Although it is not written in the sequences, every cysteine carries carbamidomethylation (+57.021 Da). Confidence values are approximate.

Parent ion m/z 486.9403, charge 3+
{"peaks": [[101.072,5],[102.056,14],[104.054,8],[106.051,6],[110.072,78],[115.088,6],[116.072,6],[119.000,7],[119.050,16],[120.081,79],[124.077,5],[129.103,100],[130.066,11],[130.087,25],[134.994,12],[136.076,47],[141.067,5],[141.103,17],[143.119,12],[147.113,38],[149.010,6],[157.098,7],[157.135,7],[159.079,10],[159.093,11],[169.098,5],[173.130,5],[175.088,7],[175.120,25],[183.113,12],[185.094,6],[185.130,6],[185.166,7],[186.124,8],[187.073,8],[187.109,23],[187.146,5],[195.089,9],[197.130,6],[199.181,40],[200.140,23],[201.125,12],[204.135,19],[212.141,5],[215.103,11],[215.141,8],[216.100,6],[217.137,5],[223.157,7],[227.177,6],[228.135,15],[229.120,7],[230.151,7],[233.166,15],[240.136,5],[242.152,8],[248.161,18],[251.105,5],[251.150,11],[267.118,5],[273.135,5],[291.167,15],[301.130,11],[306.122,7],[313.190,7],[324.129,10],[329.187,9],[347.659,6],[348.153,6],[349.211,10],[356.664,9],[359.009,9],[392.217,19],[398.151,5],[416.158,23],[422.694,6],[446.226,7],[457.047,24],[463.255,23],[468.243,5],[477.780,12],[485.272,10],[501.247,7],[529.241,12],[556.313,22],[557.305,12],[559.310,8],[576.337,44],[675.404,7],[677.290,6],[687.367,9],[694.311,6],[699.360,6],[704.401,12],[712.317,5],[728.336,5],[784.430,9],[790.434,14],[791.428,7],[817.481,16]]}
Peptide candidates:
  LLDYHIQAITSGK	confident
Mods: none | Theoretical neutral mass: 1457.7878 Da | Precursor mass error: +7.7 ppm | Intensity explained: 42% | Bonds covered: 10 of 12 | Observed mass: 1457.799 Da | Order not shown by the fragments: A8-I9
Ion assignments:
129.103 → y1-H2O
110.072 → immonium H
136.076 → immonium Y
576.337 → y6
199.181 → a2
147.113 → y1
130.087 → y1-NH3
416.158 → internal DYH
187.109 → y2-NH3
392.217 → y4
204.135 → y2
817.481 → y8
291.167 → y3
704.401 → y7
477.780 → y9^2+
529.241 → internal LDYH
687.367 → y7-NH3
186.124 → y2-H2O
559.310 → y10^2+
313.190 → internal IQA
227.177 → b2
101.072 → immonium Q

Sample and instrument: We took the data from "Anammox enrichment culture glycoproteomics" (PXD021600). Species listed for the study: Candidatus Kuenenia stuttgartensis and Candidatus Brocadia sapporoensis. Conditions of this sample: material: enrichment culture biomass. The protease used was trypsin. Acquisition details: instrument Q Exactive, fragmentation HCD.